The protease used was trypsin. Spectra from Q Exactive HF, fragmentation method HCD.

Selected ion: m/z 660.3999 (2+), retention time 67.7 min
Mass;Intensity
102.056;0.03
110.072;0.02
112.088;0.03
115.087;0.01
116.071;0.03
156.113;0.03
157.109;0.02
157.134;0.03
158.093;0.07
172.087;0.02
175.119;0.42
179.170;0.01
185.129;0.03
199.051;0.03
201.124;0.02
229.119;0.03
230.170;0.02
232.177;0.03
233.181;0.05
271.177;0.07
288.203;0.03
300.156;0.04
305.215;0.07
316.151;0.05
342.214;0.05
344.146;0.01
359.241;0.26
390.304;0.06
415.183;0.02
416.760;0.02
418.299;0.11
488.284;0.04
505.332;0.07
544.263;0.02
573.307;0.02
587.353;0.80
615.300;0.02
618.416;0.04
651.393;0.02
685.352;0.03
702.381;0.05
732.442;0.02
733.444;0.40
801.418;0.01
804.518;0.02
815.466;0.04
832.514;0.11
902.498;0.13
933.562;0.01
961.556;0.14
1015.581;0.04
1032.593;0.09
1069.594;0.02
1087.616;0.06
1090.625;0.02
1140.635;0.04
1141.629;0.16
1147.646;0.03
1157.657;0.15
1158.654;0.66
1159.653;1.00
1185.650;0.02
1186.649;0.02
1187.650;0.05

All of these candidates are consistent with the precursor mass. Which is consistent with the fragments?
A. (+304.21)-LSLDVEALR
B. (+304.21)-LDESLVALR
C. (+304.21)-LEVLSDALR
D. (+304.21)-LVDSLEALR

The answer is A, (+304.21)-LSLDVEALR. In terms of matched b and y ions, the counts are 15 for A, 7 for B, 7 for C and 9 for D.

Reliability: 0.99
Interpreted peaks: 175.119 = y1, 288.203 = y2, 359.241 = y3, 488.284 = y4, 587.353 = y5, 702.381 = y6, 815.466 = y7, 902.498 = y8, 418.299 = b1, 505.332 = b2, 618.416 = b3, 733.444 = b4, 832.514 = b5, 961.556 = b6, 1032.593 = b7, 157.109 = y1-H2O, 158.093 = y1-NH3, 271.177 = y2-NH3, 342.214 = y3-NH3, 685.352 = y6-NH3, 390.304 = a1, 804.518 = a5, 933.562 = a6, 651.393 = prec-H2O++, 157.134 = internal AL-CO, 185.129 = internal AL, 201.124 = internal SL, 229.119 = internal LD, 300.156 = internal VEA, 316.151 = internal SLD, 344.146 = internal DVE, 415.183 = internal DVEA, 102.056 = immonium E, 112.088 = immonium R-NH3, 305.215 = whole tag